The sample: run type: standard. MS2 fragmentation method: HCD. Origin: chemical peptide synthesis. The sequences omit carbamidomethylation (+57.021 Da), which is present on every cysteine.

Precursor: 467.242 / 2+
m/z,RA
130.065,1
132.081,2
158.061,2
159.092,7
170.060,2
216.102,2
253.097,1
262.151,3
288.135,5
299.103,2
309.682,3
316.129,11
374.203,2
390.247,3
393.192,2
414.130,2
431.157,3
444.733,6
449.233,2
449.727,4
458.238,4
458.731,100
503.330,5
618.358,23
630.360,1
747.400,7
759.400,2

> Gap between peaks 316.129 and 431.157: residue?
Gap 115.028: aspartate (D), residue mass 115.027.

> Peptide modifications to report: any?
No reportable modification.

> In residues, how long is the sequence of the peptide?
It has 7 residues.

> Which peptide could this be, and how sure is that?
WEDLKSR
Chance of being right: 0.99

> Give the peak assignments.
y2 +SR at 262.151; y3 +K at 390.247; y4 +L at 503.330; y5 +D at 618.358; y5^2 at 309.682; y6 +E at 747.400; y6^2 at 374.203; b2 +WE at 316.129; b3 +D at 431.157; a2 at 288.135; prec-H2O^2 at 458.238; prec-NH3^2 at 458.731; immonium W at 159.092